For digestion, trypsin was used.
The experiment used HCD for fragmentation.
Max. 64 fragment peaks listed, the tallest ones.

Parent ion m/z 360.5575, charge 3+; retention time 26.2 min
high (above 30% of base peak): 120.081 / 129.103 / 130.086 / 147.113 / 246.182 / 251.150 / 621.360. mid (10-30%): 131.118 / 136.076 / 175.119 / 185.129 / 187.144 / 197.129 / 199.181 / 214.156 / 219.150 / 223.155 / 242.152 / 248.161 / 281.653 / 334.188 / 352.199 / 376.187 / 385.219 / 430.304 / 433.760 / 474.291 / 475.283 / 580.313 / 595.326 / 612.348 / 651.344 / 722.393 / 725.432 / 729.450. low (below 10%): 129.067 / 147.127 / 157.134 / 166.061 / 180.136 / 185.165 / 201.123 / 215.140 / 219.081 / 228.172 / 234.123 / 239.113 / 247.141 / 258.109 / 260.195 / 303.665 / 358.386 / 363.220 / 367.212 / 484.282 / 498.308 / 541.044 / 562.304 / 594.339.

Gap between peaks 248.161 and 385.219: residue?
They sit 137.058 apart, and that matches histidine (H) (residue mass 137.059).

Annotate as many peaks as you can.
{"y1": 147.113, "y2": 248.161, "y3": 385.219, "y4": 498.308, "y5": 612.348, "y6": 725.432, "y6^2": 363.220, "b2": 242.152, "y1-18": 129.103, "y1-17": 130.086, "y3-18": 367.212, "y5-18": 594.339, "y5-17": 595.326, "y8-17^2": 475.283, "a2": 214.156}

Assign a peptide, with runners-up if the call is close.
IQILNIHTK (high, 99%)
Looks chimeric with: TLHIDAAIVK/3 at m/z 360.89, with b2 215.140, y2 246.182, b3 352.199, y4 430.304, b5 580.313, b6 651.344, y7 729.450